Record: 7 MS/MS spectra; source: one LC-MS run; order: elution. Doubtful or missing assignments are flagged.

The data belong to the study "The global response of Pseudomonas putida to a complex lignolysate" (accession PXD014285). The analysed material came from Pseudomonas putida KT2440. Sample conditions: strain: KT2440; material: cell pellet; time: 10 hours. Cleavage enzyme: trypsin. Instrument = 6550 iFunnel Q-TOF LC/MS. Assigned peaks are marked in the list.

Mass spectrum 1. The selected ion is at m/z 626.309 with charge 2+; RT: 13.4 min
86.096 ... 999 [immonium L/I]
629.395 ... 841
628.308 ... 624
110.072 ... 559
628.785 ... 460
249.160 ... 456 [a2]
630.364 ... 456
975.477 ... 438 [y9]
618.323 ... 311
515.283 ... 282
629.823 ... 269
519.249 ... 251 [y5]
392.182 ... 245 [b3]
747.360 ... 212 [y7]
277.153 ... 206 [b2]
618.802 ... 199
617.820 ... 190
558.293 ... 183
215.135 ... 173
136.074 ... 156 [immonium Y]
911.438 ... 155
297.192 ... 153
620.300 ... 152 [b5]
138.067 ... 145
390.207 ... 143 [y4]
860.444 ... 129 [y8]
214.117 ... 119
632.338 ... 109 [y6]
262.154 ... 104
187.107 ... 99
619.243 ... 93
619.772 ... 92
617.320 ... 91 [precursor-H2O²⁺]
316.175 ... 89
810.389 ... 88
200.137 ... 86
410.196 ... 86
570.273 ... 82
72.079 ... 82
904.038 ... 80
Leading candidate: LYDLDIESGAR [confident]
Organism: Pseudomonas putida

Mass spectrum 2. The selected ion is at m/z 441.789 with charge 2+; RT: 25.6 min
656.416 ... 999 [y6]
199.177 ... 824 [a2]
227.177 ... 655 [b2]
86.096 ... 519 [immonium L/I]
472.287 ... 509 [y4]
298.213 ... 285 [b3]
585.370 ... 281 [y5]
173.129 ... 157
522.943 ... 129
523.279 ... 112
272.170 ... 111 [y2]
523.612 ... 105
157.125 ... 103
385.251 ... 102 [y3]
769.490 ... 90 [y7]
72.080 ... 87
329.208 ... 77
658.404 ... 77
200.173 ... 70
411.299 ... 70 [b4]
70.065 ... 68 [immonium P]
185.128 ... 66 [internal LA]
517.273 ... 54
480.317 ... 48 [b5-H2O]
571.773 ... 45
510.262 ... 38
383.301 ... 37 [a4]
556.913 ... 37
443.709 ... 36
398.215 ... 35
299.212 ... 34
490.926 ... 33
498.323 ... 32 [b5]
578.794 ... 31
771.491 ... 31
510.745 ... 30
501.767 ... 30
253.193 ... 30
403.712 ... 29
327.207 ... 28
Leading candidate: LLAISLPR [confident]

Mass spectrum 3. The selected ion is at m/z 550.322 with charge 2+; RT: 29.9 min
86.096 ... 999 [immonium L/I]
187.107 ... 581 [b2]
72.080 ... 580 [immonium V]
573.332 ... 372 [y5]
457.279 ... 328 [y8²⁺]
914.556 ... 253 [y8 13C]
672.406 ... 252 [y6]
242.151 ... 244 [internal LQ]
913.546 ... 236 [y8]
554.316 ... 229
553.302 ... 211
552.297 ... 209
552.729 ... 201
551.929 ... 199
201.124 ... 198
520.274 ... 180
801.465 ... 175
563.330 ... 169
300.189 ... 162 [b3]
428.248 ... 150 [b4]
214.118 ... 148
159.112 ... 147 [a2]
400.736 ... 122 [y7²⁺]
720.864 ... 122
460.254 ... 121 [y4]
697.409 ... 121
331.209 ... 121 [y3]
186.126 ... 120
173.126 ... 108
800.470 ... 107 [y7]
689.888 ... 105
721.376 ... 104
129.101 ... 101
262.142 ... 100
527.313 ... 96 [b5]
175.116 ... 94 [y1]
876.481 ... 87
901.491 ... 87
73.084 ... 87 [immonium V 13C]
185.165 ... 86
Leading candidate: SVLQVLEGVR [confident]
Organism: Pseudomonas putida

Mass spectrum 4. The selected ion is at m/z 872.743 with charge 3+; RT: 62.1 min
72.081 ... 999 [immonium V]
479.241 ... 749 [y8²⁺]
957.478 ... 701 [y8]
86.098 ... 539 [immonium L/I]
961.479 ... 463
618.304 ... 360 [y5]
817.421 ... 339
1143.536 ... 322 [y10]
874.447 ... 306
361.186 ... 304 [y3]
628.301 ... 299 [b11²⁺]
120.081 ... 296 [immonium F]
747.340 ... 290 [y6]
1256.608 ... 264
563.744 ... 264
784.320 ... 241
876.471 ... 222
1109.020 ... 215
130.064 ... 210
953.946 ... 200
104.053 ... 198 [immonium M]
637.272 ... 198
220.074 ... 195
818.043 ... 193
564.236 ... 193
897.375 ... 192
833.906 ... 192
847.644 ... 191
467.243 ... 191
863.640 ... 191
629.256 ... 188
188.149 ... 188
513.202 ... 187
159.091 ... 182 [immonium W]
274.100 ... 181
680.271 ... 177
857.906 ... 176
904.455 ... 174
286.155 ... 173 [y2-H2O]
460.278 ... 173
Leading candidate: GVDFVHTDVWVSMGEPIEAWGER [fairly confident]
Organism: Pseudomonas putida

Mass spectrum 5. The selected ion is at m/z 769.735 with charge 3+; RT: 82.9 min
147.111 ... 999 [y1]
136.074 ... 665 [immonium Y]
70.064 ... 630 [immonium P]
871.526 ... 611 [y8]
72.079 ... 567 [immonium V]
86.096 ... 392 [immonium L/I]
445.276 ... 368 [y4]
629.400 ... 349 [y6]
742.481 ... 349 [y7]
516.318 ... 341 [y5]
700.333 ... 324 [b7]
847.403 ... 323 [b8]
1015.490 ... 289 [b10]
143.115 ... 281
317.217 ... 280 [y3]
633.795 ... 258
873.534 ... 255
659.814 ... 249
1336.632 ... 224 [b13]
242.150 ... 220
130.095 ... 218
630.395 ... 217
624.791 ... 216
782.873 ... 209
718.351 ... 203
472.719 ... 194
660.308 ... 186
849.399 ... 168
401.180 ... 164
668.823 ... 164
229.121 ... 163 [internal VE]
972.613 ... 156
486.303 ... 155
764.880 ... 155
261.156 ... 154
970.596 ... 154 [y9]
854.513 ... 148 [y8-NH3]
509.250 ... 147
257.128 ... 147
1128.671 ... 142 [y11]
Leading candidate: DPSGPFVFPAYSAVELIAQGIK picked at isotope +1 [fairly confident]

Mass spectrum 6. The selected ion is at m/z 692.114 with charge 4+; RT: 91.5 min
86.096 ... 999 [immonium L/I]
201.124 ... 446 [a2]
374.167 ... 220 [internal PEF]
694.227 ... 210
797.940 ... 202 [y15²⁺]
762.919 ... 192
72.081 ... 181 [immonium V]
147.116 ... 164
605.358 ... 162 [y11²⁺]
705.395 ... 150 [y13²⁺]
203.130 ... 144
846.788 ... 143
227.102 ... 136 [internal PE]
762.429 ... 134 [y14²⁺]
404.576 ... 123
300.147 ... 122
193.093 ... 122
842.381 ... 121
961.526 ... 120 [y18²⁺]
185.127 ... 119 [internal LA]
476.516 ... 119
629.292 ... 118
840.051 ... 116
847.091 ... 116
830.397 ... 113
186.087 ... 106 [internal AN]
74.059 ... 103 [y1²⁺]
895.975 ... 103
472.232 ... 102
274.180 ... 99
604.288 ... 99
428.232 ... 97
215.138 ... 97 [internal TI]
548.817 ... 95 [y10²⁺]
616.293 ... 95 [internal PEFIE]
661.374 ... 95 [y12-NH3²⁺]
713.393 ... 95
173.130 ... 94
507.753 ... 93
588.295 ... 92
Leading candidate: DLPEFIEVDLANAEIGTIIHLSDLK [fairly confident]
Organism: Pseudomonas putida

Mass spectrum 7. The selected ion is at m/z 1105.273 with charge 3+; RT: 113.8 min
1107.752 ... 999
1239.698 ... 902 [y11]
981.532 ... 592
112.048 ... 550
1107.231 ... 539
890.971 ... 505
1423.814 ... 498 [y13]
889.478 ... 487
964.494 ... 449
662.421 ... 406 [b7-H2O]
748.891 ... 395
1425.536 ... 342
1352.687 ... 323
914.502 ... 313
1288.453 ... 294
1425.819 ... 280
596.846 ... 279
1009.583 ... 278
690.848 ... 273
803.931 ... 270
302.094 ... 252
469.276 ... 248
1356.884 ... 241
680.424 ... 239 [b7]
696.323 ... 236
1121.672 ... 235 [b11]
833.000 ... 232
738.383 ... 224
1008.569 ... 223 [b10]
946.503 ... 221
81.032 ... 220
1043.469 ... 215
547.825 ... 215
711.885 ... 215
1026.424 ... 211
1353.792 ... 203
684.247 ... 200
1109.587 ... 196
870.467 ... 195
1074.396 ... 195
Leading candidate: LPVVATVEQALADDALNGIAIPEVAELLELAR [doubtful]; LPVVATVEQALADDALNGIAIPEVAELLEIAR [doubtful]